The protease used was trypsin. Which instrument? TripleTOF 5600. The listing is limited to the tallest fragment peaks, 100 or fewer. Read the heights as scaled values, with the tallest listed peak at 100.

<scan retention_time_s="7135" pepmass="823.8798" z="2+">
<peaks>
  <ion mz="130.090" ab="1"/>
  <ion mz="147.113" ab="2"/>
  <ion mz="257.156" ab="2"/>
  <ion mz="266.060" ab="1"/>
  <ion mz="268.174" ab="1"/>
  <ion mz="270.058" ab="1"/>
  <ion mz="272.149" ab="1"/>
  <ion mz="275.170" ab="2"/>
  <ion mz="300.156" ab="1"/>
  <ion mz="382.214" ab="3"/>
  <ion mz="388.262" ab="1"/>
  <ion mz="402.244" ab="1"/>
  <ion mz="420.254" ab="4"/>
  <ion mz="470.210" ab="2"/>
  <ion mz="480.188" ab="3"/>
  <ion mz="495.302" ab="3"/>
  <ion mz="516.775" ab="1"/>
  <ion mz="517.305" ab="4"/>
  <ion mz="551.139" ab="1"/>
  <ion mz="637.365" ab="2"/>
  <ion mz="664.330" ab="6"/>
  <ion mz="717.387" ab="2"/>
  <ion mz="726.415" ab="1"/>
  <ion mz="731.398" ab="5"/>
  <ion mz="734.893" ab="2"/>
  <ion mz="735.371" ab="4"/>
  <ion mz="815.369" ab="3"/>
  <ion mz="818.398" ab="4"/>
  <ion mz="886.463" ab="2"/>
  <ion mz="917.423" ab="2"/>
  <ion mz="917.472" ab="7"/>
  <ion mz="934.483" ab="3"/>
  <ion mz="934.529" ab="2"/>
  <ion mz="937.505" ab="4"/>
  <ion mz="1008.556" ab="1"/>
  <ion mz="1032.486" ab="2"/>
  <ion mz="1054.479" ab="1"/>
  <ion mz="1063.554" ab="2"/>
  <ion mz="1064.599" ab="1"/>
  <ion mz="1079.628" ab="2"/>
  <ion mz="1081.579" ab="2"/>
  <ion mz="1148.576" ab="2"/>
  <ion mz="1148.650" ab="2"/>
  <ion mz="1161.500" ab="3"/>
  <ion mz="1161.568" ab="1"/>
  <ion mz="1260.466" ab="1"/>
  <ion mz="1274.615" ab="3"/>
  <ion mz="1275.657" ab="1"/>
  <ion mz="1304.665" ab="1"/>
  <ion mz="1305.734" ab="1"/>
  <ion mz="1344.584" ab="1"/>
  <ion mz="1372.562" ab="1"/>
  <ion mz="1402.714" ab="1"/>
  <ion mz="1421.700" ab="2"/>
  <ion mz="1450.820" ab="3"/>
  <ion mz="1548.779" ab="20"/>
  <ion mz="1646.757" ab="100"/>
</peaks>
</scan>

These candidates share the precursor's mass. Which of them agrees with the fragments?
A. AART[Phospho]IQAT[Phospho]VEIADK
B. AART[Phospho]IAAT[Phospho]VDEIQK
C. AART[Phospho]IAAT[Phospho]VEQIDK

AART[Phospho]IAAT[Phospho]VDEIQK, candidate B.

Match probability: 99%
Explained peaks:
147.113,y1
275.170,y2
388.262,y3
517.305,y4
731.398,y6
1054.479,y9
480.188,b4
664.330,b6
382.214,b4-H3PO4
495.302,b5-H3PO4
818.398,b8-H3PO4
917.472,b9-H3PO4
1032.486,b10-H3PO4
1274.615,b12-H3PO4
815.369,p-NH3 2+
1646.757,p